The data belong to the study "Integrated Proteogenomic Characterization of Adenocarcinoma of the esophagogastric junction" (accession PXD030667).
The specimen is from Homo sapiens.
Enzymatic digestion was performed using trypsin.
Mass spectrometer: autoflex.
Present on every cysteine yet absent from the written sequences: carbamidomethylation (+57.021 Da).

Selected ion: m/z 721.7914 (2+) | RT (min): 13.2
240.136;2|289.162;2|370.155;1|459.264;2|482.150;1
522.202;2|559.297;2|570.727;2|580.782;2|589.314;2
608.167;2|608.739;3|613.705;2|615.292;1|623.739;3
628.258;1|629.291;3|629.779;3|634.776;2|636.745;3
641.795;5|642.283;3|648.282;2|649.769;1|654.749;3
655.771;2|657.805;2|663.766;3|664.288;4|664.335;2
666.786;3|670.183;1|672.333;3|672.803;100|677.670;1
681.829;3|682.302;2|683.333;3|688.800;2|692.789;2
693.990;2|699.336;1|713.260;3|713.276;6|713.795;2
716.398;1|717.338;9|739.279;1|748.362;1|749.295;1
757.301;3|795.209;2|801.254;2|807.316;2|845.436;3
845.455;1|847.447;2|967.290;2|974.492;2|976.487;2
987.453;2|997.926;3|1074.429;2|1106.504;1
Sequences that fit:
1. DS(ph)GEEKEEGINR, 0.99
Mods: phosphorylation on S2; Calculated mass: 1441.5722 Da; Error: -2.8 ppm; Explained intensity: 57%; Bond coverage: 7 of 11; Species: Homo sapiens; Peptide ends: one end was not made by the enzyme
Fragment ions:
289.162	y2
459.264	y4
580.782	y10++
615.292	y11-H3PO4++
628.258	b6-H3PO4
655.771	y11-NH3++
664.288	y11++
672.803	parent-H3PO4++
699.336	y6-H2O
713.276	parent-NH3++
717.338	y6
757.301	b7-H3PO4
845.455	y7
967.290	b8-NH3
974.492	y8